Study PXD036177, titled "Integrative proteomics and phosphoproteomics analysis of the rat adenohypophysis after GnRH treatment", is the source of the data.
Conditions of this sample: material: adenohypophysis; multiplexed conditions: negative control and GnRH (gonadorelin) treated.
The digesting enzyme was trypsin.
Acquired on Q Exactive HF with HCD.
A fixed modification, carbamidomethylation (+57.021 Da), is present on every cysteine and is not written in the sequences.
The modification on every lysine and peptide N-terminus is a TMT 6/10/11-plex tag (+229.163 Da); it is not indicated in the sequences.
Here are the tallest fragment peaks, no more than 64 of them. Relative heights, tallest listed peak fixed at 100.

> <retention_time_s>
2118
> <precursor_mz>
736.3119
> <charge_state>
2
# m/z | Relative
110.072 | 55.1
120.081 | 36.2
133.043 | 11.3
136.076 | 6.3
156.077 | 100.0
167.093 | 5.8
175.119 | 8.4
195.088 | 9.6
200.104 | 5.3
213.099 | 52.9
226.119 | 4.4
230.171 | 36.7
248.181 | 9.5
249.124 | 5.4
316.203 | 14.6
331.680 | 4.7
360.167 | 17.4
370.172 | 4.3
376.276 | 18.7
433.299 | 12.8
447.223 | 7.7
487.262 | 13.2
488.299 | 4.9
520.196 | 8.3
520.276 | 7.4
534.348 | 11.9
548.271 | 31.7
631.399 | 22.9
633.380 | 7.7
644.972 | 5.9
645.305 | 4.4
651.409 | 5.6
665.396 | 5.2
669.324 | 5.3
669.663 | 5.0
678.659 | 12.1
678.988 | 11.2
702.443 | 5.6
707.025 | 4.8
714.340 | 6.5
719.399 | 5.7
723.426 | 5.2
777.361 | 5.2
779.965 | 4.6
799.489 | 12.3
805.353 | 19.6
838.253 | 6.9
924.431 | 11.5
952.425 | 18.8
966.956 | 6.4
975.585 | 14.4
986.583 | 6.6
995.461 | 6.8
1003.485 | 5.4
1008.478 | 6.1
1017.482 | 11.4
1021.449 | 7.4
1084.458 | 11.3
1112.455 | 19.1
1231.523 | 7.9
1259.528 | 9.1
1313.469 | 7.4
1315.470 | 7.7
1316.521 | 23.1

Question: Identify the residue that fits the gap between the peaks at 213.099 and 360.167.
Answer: Peak-to-peak difference 147.068; matches phenylalanine (F), residue mass 147.068.

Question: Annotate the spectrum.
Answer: 156.077 (y1) | 213.099 (y2) | 360.167 (y3) | 520.196 (y4) | 447.223 (b2) | 548.271 (b3) | 805.353 (b5) | 952.425 (b6) | 1112.455 (b7) | 1259.528 (b8) | 195.088 (y2-H2O) | 520.276 (a3) | 777.361 (a5) | 924.431 (a6) | 1084.458 (a7) | 1231.523 (a8) | 110.072 (Imm-H) | 120.081 (Imm-F) | 133.043 (Imm-C(cam)) | 230.171 (whole tag)

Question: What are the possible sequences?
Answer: GCTPCFCFGH
Probability: 99%